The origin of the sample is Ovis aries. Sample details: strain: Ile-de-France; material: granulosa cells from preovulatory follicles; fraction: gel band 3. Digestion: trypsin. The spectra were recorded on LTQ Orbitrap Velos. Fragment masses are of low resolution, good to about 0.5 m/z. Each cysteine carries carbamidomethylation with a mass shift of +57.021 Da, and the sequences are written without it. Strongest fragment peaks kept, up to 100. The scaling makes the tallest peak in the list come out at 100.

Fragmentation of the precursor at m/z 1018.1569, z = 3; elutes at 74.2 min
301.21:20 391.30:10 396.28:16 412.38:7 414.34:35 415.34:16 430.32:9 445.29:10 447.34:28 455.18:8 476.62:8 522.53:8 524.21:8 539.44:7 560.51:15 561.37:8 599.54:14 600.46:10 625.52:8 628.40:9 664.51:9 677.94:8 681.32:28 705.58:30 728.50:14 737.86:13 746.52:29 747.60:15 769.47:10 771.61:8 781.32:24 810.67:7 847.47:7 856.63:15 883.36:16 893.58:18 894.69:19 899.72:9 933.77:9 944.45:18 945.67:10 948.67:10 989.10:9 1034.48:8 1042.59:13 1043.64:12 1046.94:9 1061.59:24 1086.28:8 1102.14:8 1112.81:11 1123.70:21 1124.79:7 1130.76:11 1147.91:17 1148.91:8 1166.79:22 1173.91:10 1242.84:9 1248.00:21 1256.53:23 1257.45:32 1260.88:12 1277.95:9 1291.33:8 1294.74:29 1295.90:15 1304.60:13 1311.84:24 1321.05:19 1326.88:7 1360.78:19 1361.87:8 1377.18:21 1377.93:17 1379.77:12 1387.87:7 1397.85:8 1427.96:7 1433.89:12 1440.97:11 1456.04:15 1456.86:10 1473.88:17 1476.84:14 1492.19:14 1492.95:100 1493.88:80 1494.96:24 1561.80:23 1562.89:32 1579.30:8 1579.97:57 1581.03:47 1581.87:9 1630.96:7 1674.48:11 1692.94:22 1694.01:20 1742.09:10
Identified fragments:
447.34 y4
560.51 y5 +L
746.52 y6 +W
893.58 y7 +F
1123.70 y9 +TE
1294.74 y11 +GN
1492.95 y13 +PT
1579.97 y14 +S
1692.94 y15 +L
1256.53 y22²⁺
301.21 b2 +NW
414.34 b3 +I
705.58 b5 +QY
1360.78 b11
1473.88 b12 +L
430.32 y4-NH3
728.50 y6-H2O
396.28 b3-H2O
899.72 b16-H2O²⁺
747.60 y6 M+1
1124.79 y9 M+1
1295.90 y11 M+1
1361.87 b11 M+1
1493.88 y13 M+1
1581.03 y14 M+1
1694.01 y15 M+1
Interpretation: NWIQYKEGFGHLSPTGNTEFWLGNEK
How sure: 99%
Modified residues: none | Chemical formula: C141H198N36O41 | Monoisotopic mass: 3051.4515 Da | Precursor mass error: -0.9 ppm | Explained intensity: 43% | Bond coverage: 13 of 25 | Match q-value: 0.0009 | Observed mass: 3051.449 Da | Order taken from the database: N1-W2, K6-H11, P14-T15, G16-N17, T18-E19, G23-K26